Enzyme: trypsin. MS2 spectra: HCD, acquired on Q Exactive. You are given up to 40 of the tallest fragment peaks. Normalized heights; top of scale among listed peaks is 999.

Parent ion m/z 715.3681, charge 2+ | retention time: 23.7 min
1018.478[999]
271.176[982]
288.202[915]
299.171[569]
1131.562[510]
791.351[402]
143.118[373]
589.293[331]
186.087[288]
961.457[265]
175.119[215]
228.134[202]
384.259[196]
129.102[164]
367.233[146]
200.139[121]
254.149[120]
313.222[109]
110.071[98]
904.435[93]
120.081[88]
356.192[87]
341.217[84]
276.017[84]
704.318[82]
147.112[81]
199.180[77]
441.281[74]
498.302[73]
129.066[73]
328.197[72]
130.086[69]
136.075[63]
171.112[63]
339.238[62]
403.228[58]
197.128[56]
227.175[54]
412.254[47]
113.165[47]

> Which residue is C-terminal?
Arginine, R.

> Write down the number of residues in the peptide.
A total of 15 residues.

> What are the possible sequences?
- AGGILGGISN[Deamidated]GEDIR (confidence 99%)

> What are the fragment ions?
y1 +R	175.119
y2 +I	288.202
y3 +D	403.228
y5 +GE	589.293
y6 +N[Deamidated]	704.318
y7 +S	791.351
y8 +I	904.435
y9 +G	961.457
y10 +G	1018.478
y11 +L	1131.562
b2 +AG	129.066
b3 +G	186.087
b4 +I	299.171
b5 +L	412.254
y2-NH3	271.176
a5	384.259
internal GI-CO	143.118
internal GI	171.112
internal IL-CO	199.180
internal IL	227.175
internal GGI	228.134
internal GGIL	341.217

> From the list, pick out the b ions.
b2, b3, b4 and b5.